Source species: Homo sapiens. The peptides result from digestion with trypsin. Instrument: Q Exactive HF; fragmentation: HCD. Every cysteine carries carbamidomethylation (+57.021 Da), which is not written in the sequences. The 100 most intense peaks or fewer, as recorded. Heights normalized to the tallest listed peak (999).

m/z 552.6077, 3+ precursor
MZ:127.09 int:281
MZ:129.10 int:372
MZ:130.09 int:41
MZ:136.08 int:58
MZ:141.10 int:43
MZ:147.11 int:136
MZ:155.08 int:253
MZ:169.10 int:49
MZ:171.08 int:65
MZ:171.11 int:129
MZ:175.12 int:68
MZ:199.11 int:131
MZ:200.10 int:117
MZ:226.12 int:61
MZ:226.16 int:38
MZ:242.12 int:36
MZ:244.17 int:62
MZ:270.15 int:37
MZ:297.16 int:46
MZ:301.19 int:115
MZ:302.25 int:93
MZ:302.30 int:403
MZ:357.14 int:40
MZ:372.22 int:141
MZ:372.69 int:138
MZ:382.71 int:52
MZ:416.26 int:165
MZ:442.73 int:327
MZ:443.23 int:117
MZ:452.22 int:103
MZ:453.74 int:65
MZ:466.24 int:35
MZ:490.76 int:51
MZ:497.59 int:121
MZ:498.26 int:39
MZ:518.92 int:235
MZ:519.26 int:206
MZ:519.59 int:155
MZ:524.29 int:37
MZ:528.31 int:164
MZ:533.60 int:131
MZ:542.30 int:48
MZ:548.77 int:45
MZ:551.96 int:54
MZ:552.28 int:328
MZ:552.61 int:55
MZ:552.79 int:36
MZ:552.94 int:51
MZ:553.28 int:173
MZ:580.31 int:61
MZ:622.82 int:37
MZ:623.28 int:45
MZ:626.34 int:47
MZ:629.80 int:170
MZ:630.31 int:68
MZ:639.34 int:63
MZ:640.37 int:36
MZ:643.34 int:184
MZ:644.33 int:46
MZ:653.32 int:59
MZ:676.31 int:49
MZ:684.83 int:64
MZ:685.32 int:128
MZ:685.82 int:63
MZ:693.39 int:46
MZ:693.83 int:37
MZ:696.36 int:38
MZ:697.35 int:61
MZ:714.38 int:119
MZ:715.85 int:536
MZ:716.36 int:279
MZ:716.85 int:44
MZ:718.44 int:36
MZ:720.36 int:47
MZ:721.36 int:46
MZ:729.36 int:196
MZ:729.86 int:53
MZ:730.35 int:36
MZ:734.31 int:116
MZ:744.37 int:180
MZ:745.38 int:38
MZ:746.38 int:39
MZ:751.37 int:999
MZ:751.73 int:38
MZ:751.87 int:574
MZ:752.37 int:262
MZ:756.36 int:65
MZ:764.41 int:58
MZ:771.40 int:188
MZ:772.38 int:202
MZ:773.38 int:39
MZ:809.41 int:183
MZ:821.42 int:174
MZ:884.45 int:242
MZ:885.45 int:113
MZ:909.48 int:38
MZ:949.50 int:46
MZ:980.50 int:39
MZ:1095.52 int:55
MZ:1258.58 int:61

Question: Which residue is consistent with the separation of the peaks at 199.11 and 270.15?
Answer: A residue mass of 71.04, that of alanine (A), matches the observed gap of 71.04.

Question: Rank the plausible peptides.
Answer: TPAQYDASELKASM[Oxidation]K, highly likely, 90%

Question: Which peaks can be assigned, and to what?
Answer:
129.10  y1-H2O
130.09  y1-NH3
136.08  Imm-Y
147.11  y1
171.11  a2
199.11  b2
270.15  b3
452.22  y4
490.76  y9 2+
518.92  y14 3+
519.26  y14 3+ iso1
519.59  y14 3+ iso2
580.31  y5
629.80  y11 2+
630.31  y11 2+ iso1
684.83  y12-H2O 2+
685.32  y12-NH3 2+
685.82  y12-NH3 2+ iso1
693.39  y6
693.83  y12 2+
697.35  y13-CH4SO 2+
729.36  y13 2+
729.86  y13 2+ iso1
730.35  y13 2+ iso2
909.48  y8
980.50  y9
1095.52  y10
1258.58  y11